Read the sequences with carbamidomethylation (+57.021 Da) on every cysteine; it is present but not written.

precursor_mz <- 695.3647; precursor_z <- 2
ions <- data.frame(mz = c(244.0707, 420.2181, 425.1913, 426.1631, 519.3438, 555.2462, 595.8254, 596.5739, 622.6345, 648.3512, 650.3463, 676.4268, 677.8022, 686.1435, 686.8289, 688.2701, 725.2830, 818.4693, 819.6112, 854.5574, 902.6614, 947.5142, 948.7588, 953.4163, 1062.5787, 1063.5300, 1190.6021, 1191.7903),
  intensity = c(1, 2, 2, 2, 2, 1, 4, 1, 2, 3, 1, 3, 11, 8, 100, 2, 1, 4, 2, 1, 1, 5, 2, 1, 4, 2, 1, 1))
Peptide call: QAKDEGIEVTTAK (confidence 90%)
Molecular formula: C58H100N16O23
Calculated mass: 1388.7147 Da
Explained intensity: 11%
Backbone bonds with an ion: 4 of 12
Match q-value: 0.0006
Protein's organism: Thermaerobacillus caldiproteolyticus
Measured neutral mass: 1388.715 Da
Assignments:
555.25 → b5-NH3
595.83 → y11++
648.35 → y6
818.47 → y8
947.51 → y9
1190.60 → y11

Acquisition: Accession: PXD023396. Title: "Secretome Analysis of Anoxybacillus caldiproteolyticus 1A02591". The analysed material came from Thermaerobacillus caldiproteolyticus. The sample: strain: 1A02591; material: culture supernatant (secretome); medium: casein medium (0.3% casein, 0.2% yeast extract, artificial seawater, pH 7.5); time: 12 h growth at 55°C; extract: TCA/acetone precipitated proteins, trypsin digest; genome: JAEILW000000000. Digestion protease: trypsin. Spectra were recorded on LTQ Orbitrap Elite using CID fragmentation.